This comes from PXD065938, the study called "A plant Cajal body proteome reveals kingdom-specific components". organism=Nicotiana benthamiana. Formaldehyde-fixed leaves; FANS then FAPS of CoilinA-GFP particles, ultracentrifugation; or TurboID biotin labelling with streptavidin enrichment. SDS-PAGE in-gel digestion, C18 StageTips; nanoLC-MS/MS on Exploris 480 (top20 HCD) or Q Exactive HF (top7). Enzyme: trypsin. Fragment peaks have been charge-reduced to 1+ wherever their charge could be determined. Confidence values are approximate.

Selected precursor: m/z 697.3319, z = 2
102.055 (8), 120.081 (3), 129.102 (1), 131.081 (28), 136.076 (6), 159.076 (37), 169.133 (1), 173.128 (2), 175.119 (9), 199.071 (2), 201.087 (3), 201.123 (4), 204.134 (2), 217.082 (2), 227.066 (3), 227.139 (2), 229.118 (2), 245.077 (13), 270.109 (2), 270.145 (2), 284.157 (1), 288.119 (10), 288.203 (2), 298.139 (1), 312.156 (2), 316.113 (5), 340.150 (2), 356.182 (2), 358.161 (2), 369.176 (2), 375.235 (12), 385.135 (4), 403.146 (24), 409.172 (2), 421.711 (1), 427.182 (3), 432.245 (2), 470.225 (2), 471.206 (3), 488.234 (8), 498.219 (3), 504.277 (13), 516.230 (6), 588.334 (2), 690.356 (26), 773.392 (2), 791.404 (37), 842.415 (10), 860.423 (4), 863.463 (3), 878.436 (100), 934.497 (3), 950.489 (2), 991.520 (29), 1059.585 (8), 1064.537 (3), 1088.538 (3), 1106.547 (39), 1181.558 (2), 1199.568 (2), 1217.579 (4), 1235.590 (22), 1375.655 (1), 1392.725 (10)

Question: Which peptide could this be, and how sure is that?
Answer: SAEDLSTWESIR
Probability: 99%

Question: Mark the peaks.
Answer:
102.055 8 immonium E
120.081 3 ?
129.102 1 ?
131.081 28 a2
136.076 6 ?
159.076 37 b2
169.133 1 ?
173.128 2 LS-CO internal
175.119 9 y1
199.071 2 ES-H2O internal
201.087 3 AE internal
201.123 4 LS internal
204.134 2 ?
217.082 2 ES internal
227.066 3 ED-H2O internal
227.139 2 ?
229.118 2 DL internal
245.077 13 ED internal
270.109 2 b3-H2O
270.145 2 ?
284.157 1 ?
288.119 10 b3
288.203 2 y2
298.139 1 ?
312.156 2 ?
316.113 5 AED internal
340.150 2 EDL-H2O internal
356.182 2 ?
358.161 2 EDL internal
369.176 2 ?
375.235 12 y3
385.135 4 b4-H2O
403.146 24 b4
409.172 2 ?
421.711 1 ?
427.182 3 ?
432.245 2 ?
470.225 2 ?
471.206 3 ?
488.234 8 a5
498.219 3 b5-H2O
504.277 13 y4
516.230 6 b5
588.334 2 ?
690.356 26 y5
773.392 2 y6-H2O
791.404 37 y6
842.415 10 ?
860.423 4 y7-H2O
863.463 3 ?
878.436 100 y7
934.497 3 ?
950.489 2 ?
991.520 29 y8
1059.585 8 ?
1064.537 3 ?
1088.538 3 y9-H2O
1106.547 39 y9
1181.558 2 ?
1199.568 2 ?
1217.579 4 y10-H2O
1235.590 22 y10
1375.655 1 ?
1392.725 10 ?